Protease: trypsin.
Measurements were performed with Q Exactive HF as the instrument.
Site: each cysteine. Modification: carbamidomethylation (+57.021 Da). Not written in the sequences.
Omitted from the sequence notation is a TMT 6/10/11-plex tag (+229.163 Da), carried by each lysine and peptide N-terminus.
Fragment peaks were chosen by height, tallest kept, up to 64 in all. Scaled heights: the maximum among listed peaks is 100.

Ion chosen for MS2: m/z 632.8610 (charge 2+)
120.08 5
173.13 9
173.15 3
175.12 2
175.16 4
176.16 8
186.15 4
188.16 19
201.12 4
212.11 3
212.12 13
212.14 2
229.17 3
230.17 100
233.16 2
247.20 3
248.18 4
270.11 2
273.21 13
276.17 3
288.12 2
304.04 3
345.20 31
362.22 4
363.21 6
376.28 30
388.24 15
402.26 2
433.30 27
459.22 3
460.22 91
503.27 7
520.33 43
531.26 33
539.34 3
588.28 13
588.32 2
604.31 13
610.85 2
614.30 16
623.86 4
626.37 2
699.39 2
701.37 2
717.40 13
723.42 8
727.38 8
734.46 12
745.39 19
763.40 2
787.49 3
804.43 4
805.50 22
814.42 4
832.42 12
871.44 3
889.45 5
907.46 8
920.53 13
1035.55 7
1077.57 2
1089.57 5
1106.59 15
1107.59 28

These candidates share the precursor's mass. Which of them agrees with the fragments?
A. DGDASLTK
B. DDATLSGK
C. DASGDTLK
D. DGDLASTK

B (DDATLSGK). Per candidate, the matched b and y ions number 5 for A, 12 for B, 5 for C and 5 for D.

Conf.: almost certain, 99%
What each peak is:
y1: 376.28
y2: 433.30
y3: 520.33
y5: 734.46
y6: 805.50
y7: 920.53
b1: 345.20
b2: 460.22
b3: 531.26
b5: 745.39
b6: 832.42
b7: 889.45
y6-18: 787.49
b4-18: 614.30
b5-18: 727.38
b6-18: 814.42
b7-18: 871.44
a3: 503.27
a5: 717.40
a6: 804.43
precursor-18^2: 623.86
int LS-28: 173.13
int LS: 201.12
int DAT-18: 270.11
int DAT: 288.12
intact tag: 230.17